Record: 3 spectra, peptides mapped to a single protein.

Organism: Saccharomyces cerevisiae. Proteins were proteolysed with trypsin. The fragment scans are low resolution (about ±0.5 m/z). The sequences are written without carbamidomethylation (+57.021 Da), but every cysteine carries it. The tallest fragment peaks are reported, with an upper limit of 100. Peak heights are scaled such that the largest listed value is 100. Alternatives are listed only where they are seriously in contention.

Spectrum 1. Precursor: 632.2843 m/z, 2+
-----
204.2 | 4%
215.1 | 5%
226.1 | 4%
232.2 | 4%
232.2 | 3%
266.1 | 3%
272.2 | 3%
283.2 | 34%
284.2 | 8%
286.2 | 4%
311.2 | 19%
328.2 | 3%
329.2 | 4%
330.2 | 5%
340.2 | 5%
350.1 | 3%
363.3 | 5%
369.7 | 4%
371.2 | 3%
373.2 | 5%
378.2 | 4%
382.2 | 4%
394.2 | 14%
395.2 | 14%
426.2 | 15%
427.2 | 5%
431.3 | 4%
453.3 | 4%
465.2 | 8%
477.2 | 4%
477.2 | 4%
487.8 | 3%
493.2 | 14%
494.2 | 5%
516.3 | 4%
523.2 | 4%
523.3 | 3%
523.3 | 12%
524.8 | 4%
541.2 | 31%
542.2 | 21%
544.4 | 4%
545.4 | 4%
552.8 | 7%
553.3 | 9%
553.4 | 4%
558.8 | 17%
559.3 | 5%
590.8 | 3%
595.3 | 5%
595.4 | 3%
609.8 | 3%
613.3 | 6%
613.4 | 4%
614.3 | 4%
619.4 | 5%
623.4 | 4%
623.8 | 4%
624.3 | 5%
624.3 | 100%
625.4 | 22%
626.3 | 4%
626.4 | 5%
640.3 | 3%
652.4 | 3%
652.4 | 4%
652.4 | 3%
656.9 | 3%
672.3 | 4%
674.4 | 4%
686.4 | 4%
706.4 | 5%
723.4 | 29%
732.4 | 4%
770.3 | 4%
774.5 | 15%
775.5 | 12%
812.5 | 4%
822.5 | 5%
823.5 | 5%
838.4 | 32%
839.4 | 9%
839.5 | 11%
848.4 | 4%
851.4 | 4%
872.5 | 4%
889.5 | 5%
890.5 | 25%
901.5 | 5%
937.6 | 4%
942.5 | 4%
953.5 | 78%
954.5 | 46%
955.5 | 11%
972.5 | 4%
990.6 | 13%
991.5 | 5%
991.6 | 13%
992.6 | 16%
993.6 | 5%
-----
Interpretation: FYDDVTQYGR
Match confidence: 0.99
Ion assignments: {"y2-17": 215.1, "y2": 232.2, "a2": 283.2, "b2": 311.2, "y3-17": 378.2, "y3": 395.2, "b3": 426.2, "b3 13C": 427.2, "y4": 523.3, "b4": 541.2, "y9(2+)": 558.8, "y5": 624.3, "y5 13C": 625.4, "b5": 640.3, "y6-17": 706.4, "y6": 723.4, "y7": 838.4, "y7 13C": 839.4, "b7-18": 851.4, "y8": 953.5, "y8 13C": 954.5}

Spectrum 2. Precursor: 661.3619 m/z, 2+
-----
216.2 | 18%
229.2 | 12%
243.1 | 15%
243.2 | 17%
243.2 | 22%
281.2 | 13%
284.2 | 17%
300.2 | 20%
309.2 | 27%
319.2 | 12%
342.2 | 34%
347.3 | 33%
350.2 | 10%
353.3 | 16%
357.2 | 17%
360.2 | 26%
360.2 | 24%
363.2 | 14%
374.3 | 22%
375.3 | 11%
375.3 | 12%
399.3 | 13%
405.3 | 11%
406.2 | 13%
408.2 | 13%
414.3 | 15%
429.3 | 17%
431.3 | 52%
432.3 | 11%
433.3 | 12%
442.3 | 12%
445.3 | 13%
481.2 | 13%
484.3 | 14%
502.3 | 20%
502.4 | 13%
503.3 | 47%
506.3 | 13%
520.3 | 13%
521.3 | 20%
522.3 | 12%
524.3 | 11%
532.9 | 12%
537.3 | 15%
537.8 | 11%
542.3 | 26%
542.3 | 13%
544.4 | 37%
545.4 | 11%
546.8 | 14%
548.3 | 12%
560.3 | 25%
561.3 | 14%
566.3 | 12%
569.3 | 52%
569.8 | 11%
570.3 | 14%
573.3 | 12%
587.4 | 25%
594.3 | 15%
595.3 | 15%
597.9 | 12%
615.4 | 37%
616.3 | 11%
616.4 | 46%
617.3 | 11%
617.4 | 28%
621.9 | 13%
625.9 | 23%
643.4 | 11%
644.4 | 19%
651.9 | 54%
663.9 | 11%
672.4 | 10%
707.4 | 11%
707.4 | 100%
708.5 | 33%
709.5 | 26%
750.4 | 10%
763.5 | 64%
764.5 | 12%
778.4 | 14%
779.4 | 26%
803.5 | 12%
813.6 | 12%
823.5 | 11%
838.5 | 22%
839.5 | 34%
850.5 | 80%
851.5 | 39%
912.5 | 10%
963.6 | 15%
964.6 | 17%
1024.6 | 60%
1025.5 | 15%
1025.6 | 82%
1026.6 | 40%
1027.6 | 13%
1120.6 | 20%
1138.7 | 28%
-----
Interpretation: ALLGEMYLLNGK
Match confidence: 0.99
Ion assignments: {"y3-18": 300.2, "y4-17": 414.3, "y4": 431.3, "y4 13C": 432.3, "b5": 484.3, "y5": 544.4, "y5 13C": 545.4, "y10(2+)": 569.3, "b6": 615.4, "b6 13C": 616.3, "y11(2+)": 625.9, "precursor-18(2+)": 651.9, "y6": 707.4, "y6 13C": 708.5, "b7": 778.4, "y7": 838.5, "y9": 1024.6, "y9 13C": 1025.5, "y10-17": 1120.6}

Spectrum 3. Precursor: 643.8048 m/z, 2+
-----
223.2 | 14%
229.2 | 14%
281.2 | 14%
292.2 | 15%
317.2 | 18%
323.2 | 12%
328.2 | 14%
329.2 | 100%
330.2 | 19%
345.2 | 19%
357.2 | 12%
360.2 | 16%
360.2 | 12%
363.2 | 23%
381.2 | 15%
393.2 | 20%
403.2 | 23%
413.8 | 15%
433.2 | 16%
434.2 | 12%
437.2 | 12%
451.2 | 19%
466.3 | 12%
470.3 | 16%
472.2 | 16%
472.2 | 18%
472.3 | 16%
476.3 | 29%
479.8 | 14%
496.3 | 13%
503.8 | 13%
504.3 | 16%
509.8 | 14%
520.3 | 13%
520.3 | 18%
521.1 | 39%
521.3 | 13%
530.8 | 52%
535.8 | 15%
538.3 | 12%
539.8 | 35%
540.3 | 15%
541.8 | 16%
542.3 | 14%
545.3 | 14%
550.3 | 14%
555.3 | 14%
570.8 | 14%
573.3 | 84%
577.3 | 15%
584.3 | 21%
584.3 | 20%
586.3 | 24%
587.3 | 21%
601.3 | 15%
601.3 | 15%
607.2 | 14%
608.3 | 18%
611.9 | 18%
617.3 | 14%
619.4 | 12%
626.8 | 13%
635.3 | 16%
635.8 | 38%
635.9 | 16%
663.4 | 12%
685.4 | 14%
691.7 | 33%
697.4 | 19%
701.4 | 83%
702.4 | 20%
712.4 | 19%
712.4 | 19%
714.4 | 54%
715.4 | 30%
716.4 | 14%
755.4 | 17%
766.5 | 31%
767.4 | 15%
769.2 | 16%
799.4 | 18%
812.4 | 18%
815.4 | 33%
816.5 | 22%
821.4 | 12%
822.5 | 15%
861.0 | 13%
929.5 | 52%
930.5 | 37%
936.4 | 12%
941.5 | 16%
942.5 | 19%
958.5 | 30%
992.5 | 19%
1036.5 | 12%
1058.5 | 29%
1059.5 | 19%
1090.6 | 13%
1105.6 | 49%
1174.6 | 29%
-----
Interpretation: IDENNKPFFY
Match confidence: 0.99
Ion assignments: {"b2": 229.2, "y2": 329.2, "b4": 472.2, "y3": 476.3, "y4-18": 555.3, "y4": 573.3, "b5": 586.3, "b6-17": 697.4, "y5": 701.4, "y5 13C": 702.4, "b6": 714.4, "b6 13C": 715.4, "y6": 815.4, "y6 13C": 816.5, "y7": 929.5, "y7 13C": 930.5, "b8-17": 941.5, "b8": 958.5, "y8": 1058.5, "y8 13C": 1059.5, "b9": 1105.6}

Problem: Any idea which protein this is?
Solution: ATP-dependent bile acid permease (YBT1, P32386).